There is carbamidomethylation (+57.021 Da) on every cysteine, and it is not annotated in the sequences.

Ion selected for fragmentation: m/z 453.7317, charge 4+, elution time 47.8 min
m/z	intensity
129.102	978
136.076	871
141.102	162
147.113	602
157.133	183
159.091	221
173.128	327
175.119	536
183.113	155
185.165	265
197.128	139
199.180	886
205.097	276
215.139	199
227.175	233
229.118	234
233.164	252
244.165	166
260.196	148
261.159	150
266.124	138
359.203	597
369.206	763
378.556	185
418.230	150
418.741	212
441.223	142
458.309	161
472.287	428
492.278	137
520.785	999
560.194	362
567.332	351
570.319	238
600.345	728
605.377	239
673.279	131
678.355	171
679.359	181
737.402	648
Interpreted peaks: y1 (175.119) | y3 (359.203) | y4 (472.287) | y5 (600.345) | y6 (737.402) | y6²⁺ (369.206) | y7²⁺ (418.741) | y8²⁺ (492.278) | y9²⁺ (520.785) | y10²⁺ (570.319) | b5 (560.194) | b6 (673.279) | internal GF (205.097) | internal DL (229.118) | internal HQ (266.124) | internal GFVH (441.223)
Ranking:
1) DSNQDLVGFVHQIPSR (confidence 99%)
Modified residues: none
Monoisotopic mass: 1810.8962 Da
Error: +0.8 ppm
Share of listed intensity explained: 47%
Backbone bonds with an ion: 10 of 15
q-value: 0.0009
Observed mass: 1810.898 Da

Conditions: Proteins were cut into peptides with trypsin. Instrument | Q Exactive HF.